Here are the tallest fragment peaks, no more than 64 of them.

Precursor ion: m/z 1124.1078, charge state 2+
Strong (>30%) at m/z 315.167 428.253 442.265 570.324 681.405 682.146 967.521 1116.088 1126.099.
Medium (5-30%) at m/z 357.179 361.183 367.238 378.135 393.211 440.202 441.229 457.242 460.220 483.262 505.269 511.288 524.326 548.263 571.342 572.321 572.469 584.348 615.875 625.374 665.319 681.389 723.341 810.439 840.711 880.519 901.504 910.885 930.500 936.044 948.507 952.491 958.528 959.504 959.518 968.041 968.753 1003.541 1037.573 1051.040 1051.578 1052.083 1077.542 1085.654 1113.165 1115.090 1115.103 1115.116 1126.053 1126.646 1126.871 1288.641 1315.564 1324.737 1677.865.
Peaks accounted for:
- y3, 315.167
- y4, 428.253
- y6, 584.348
- y7, 681.389
- y8, 810.439
- y16, 1677.865
- y19++, 1003.541
- b4, 457.242
- b5, 570.324
- y20-NH3++, 1051.578
- b18-NH3++, 958.528
- parent-H2O++, 1115.103
- int. PGVL, 367.238
- int. ISQI, 442.265
- y20-NH3++ isotope, 1052.083
Putative peptide: QISQIPQENSAIKEPGVLPAQ (prob. 85%)
Modifications: none
Precursor mass error: +4.6 ppm
Share of listed intensity explained: 36%
Cleavages seen: 8 of 20
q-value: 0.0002
Species: Mus musculus
Neutral mass: 2246.201 Da

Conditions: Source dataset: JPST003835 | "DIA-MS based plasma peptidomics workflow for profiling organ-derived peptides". The sample is from Mus musculus. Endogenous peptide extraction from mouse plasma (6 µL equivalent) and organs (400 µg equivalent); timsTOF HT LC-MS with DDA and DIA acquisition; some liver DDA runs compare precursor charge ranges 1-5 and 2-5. Conditions of this sample: material: liver; extract: endogenous peptide extract. Note that the peptides were measured with no protease digestion. Spectra from timsTOF HT.